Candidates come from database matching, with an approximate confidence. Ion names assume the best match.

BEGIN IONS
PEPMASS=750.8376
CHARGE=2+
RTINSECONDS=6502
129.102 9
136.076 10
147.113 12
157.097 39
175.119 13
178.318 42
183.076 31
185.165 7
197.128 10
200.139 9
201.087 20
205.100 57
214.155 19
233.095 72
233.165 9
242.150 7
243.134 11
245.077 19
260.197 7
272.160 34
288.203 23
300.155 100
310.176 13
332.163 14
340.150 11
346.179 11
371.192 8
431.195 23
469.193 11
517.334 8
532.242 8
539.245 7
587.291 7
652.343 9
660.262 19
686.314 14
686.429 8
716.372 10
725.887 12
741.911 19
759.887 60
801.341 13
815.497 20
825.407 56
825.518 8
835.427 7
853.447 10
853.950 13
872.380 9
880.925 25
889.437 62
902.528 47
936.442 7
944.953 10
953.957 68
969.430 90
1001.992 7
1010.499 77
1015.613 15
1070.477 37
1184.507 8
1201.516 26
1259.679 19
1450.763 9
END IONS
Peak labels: 147.113 y1; 310.176 y2; 539.245 y4; 686.314 y5; 801.341 y6; 872.380 y7; 969.430 y8; 1070.477 y9; 1201.516 y10; 201.087 b2; 300.155 b3; 431.195 b4; 532.242 b5; 129.102 y1-H2O; 183.076 b2-H2O; 272.160 a3; 332.163 internal VMT; 660.262 internal PADFND; 136.076 Y immonium
Shortlist:
1. (+42.01)-SAVMTPADFNDYK (firm)
Modifications: acetylation on the N-terminus | Molecular formula: C66H97N15O23S | Monoisotopic mass: 1499.6602 Da | Error: +0.3 ppm | Bonds covered: 10 of 12 | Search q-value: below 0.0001 | Stretches of unproven order: S1-A2, N10-D11

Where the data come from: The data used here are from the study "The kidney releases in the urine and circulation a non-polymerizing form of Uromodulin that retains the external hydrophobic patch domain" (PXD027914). Recorded for this sample: organism: Homo sapiens; method: Orbitrap Fusion Lumos, trypsin digest, EThcD. Proteins were cut into peptides with trypsin. The spectra were recorded with HCD fragmentation.